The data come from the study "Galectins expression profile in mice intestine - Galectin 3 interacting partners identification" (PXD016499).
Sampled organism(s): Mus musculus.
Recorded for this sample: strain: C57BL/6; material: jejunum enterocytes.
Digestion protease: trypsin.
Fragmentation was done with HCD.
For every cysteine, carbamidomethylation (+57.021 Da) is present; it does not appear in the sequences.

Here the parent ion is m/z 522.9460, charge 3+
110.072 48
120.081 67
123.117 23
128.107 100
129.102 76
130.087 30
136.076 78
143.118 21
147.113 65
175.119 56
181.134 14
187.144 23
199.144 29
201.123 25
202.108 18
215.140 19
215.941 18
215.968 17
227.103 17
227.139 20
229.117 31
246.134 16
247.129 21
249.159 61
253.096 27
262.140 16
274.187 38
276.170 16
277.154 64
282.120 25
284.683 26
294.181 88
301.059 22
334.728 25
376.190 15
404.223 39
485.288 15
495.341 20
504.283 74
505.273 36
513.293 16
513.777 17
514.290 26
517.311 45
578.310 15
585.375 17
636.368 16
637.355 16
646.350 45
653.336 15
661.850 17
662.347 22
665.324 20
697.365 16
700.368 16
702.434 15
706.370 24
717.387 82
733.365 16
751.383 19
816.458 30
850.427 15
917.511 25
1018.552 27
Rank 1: [Acetyl]-LAQGHTTVAELTQR 80%; or none of these 20%
Observed mass: 1565.816 Da
Assignments: 110.072 (Imm-H), 128.107 (a1), 175.119 (y1), 199.144 (a2), 227.139 (b2), 376.190 (b7^2), 404.223 (y3), 517.311 (y4), 578.310 (y10^2), 646.350 (y5), 661.850 (y12-H2O^2), 662.347 (y12-NH3^2), 697.365 (y13-H2O^2), 700.368 (y6-NH3), 706.370 (y13^2), 717.387 (y6), 733.365 (b7-H2O), 751.383 (b7), 816.458 (y7), 850.427 (b8), 917.511 (y8), 1018.552 (y9)